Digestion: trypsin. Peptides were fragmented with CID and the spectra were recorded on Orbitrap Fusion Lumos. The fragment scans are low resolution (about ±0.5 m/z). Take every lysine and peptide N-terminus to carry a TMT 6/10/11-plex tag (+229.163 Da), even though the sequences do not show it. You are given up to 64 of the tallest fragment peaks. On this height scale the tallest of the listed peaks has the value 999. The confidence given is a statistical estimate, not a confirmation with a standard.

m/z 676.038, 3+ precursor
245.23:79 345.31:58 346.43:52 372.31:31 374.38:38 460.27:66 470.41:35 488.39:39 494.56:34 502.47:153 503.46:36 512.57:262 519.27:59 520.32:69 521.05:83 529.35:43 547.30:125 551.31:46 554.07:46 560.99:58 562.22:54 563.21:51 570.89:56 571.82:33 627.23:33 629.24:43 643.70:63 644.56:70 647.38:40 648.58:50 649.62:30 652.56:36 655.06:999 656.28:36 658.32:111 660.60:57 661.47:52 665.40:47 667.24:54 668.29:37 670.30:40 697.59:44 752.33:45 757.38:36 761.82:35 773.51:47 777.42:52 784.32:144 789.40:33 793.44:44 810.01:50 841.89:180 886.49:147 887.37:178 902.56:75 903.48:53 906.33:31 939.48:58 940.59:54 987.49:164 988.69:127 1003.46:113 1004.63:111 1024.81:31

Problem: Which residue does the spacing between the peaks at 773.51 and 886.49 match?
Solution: The difference is 112.98, which corresponds to leucine or isoleucine (L/I), residue mass 113.08.

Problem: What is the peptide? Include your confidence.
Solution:
  MVVTLIHPIAM(ox)DDGLR, 98%

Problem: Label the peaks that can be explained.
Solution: 345.31 -> y3, 502.47 -> y9(2+), 512.57 -> b7(2+), 560.99 -> b8(2+), 570.89 -> y10(2+), 773.51 -> b5, 784.32 -> b12(2+) or y14(2+), 793.44 -> y7, 841.89 -> b13(2+), 886.49 -> b6, 906.33 -> y8, 1003.46 -> y9

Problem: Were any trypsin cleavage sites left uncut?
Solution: Missed cleavages: none.

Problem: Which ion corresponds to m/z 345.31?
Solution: Identity of m/z 345.31: y3 - the last 3 residues (GLR), charge 1+.

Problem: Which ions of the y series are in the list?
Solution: y3, y7, y8, y9 and y10.

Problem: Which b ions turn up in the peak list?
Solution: b5, b6, b7, b8 and b13.